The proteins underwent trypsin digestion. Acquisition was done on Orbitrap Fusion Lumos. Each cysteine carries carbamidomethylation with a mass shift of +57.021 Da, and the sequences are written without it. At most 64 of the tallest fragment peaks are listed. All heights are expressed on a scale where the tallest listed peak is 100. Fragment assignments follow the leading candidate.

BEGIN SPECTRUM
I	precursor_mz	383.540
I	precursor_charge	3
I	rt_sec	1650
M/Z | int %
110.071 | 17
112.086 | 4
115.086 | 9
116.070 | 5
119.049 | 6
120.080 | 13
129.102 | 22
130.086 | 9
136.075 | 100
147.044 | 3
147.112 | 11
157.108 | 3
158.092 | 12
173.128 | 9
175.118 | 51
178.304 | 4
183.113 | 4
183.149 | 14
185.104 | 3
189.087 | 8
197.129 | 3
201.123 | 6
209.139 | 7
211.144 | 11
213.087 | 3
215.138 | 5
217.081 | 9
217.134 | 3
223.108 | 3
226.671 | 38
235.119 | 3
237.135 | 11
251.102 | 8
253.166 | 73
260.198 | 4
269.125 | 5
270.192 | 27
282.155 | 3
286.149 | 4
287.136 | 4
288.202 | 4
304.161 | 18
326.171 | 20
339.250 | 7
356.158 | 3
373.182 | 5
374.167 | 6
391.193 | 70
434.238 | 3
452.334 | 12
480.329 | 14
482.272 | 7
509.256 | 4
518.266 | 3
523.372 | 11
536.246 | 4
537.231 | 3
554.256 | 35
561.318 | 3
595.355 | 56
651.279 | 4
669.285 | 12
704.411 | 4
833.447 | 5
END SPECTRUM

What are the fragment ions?
136.075 → Imm-Y
253.166 → b2-NH3
391.193 → y3
595.355 → b5
175.118 → y1
554.256 → y4
270.192 → b2
326.171 → int PLD
304.161 → y2
183.149 → int PL-CO
480.329 → b4
452.334 → a4
158.092 → y1-NH3
669.285 → y5
211.144 → int PL
217.081 → int SE
189.087 → int SE-CO
251.102 → int YS
339.250 → a3
482.272 → int RPLD
374.167 → y3-NH3
373.182 → y3-H2O
287.136 → y2-NH3
112.086 → Imm-R-NH3
286.149 → y2-H2O
651.279 → y5-H2O
509.256 → y8-H2O^2
536.246 → y4-H2O
518.266 → y8^2
223.108 → int YS-CO
157.108 → y1-H2O
537.231 → y4-NH3

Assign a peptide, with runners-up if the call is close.
LRPLDYSER - 99%

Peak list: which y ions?
y1, y2, y3, y4, y5 and y8.

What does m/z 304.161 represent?
The peak at m/z 304.161 comes from y2, that is, the last 2 residues (ER), charge 1+.